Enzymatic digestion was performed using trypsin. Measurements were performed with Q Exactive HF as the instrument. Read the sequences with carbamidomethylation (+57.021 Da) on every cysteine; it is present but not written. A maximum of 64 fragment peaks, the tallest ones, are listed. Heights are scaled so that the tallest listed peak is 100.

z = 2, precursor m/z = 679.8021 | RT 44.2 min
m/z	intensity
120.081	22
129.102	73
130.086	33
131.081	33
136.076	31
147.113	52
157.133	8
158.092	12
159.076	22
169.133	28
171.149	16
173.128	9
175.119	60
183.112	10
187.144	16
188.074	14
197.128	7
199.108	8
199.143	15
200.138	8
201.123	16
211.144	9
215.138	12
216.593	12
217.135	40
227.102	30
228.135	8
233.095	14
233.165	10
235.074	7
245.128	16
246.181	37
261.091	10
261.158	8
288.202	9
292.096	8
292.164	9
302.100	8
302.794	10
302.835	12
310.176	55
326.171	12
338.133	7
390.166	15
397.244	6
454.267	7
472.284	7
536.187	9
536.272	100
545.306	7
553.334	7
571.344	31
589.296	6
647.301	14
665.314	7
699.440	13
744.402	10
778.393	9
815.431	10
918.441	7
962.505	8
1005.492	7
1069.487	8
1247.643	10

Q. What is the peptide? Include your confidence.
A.
  SAMSGM(ox)LEPEYK [high]

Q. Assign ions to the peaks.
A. {"y1": 147.113, "y2": 310.176, "y4": 536.272, "y5": 665.314, "y6": 778.393, "y9": 1069.487, "b2": 159.076, "y1-H2O": 129.102, "y1-NH3": 130.086, "y2-H2O": 292.164, "y5-H2O": 647.301, "y9-CH4SO": 1005.492, "a2": 131.081, "internal SGM(ox)": 292.096, "internal PEY": 390.166, "Y immonium": 136.076}

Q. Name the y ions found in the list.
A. y1, y2, y4, y5, y6 and y9.

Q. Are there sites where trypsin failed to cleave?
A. Zero missed sites.

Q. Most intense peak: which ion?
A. The peak at m/z 536.272 is assigned to y4, which represents the last 4 residues (PEYK), charge 1+.

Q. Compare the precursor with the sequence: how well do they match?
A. Calculated m/z: 679.8020; error: +0.2 ppm.